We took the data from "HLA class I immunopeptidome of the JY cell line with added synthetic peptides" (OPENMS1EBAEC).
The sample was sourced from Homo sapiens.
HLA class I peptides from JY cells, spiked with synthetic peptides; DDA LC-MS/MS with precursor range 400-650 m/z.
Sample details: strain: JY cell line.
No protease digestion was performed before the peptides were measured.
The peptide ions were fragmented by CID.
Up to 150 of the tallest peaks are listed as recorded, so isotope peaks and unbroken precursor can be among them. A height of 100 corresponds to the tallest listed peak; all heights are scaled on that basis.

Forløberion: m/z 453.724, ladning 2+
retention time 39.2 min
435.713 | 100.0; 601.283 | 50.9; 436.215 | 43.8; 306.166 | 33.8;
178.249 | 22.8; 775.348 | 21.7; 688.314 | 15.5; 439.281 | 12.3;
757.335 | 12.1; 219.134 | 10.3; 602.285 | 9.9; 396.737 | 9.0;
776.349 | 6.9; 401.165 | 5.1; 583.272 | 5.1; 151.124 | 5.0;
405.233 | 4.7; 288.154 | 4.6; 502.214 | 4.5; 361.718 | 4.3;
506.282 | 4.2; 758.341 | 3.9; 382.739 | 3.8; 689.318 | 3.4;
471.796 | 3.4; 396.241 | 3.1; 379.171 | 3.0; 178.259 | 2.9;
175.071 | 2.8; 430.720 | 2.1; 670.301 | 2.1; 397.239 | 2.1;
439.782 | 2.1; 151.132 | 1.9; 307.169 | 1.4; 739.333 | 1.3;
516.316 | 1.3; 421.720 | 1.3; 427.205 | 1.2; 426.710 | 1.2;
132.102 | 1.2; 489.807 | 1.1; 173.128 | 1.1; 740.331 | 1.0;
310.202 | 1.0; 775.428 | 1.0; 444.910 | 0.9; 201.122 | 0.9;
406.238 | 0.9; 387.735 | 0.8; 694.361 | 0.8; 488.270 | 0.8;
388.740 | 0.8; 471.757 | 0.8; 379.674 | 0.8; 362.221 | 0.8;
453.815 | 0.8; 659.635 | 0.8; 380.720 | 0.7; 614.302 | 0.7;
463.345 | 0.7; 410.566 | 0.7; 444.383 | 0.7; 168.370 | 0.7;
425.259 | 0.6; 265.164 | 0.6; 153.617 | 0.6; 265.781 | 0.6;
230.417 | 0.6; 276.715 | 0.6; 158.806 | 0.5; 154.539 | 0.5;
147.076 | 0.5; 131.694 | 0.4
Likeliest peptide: SPSETVSSL
Conf.: confident, 99%
Runners-up: none in contention
PTMs: none; Formula: C37H63N9O17; Intensity explained: 45%; Source protein: Protein SHQ1 homolog (SHQ1, Q6PI26); Residues: 483-491; Species: Homo sapiens; Neutral mass: 905.433 Da
Ions assigned:
| m/z | ion |
|---|---|
| 601.283 | b6 |
| 306.166 | y3 |
| 775.348 | b8 |
| 688.314 | b7 |
| 757.335 | b8-H2O |
| 219.134 | y2 |
| 602.285 | b6 iso1 |
| 776.349 | b8 iso1 |
| 401.165 | b4 |
| 583.272 | b6-H2O |
| 405.233 | y4 |
| 288.154 | y3-H2O |
| 502.214 | b5 |
| 506.282 | y5 |
| 758.341 | b8-H2O iso1 |
| 689.318 | b7 iso1 |
| 175.071 | internal SS |
| 670.301 | b7-H2O |
| 307.169 | y3 iso1 |
| 132.102 | y1 |
| 201.122 | y2-H2O |
| 406.238 | y4 iso1 |
| 488.270 | y5-H2O |
| 147.076 | internal SS-CO |